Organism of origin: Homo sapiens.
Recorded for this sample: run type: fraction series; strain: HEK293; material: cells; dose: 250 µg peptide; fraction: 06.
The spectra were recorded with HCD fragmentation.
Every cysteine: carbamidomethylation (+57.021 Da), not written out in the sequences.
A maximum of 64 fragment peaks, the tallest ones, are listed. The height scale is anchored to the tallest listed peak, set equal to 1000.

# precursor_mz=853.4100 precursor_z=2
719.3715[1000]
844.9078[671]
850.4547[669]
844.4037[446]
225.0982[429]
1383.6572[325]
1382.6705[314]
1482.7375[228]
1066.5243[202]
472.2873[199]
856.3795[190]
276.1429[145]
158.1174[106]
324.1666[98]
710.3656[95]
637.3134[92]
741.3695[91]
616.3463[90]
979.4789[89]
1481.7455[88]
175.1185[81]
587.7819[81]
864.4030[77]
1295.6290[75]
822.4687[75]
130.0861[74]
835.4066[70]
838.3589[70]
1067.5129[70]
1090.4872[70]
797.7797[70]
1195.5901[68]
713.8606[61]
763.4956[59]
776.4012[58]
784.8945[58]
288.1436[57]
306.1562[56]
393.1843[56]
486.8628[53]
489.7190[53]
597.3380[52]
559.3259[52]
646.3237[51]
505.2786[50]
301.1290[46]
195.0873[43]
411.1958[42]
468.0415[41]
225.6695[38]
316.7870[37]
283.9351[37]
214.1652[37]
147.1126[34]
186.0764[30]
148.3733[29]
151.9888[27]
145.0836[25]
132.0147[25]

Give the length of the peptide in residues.
16 residues.

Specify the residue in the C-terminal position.
Arginine, written R.

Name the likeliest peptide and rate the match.
HSVSTQSEPHGSPISR
ID confidence: very high

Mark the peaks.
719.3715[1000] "n/a"
844.9078[671] "precursor-NH3++"
850.4547[669] "y8"
844.4037[446] "precursor-H2O++"
225.0982[429] "b2"
1383.6572[325] "n/a"
1382.6705[314] "y13"
1482.7375[228] "n/a"
1066.5243[202] "y10"
472.2873[199] "y4"
856.3795[190] "b8"
276.1429[145] "n/a"
158.1174[106] "n/a"
324.1666[98] "b3"
710.3656[95] "n/a"
637.3134[92] "n/a"
741.3695[91] "y14++"
616.3463[90] "y6"
979.4789[89] "y9"
1481.7455[88] "y14"
175.1185[81] "y1"
587.7819[81] "n/a"
864.4030[77] "n/a"
1295.6290[75] "y12"
822.4687[75] "n/a"
130.0861[74] "n/a"
835.4066[70] "n/a"
838.3589[70] "b8-H2O"
1067.5129[70] "n/a"
1090.4872[70] "b10"
797.7797[70] "n/a"
1195.5901[68] "n/a"
713.8606[61] "n/a"
763.4956[59] "n/a"
776.4012[58] "n/a"
784.8945[58] "y15++"
288.1436[57] "n/a"
306.1562[56] "b3-H2O"
393.1843[56] "b4-H2O"
486.8628[53] "n/a"
489.7190[53] "n/a"
597.3380[52] "n/a"
559.3259[52] "y5"
646.3237[51] "n/a"
505.2786[50] "n/a"
301.1290[46] "n/a"
195.0873[43] "int HG"
411.1958[42] "b4"
468.0415[41] "n/a"
225.6695[38] "n/a"
316.7870[37] "n/a"
283.9351[37] "n/a"
214.1652[37] "n/a"
147.1126[34] "n/a"
186.0764[30] "n/a"
148.3733[29] "n/a"
151.9888[27] "n/a"
145.0836[25] "n/a"
132.0147[25] "n/a"

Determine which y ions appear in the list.
y1, y4, y5, y6, y8, y9, y10, y12, y13, y14 and y15.

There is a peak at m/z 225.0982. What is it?
mz=225.0982; ion=b2; description=the first 2 residues (HS), charge 1+

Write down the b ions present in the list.
b2, b3, b4, b8 and b10.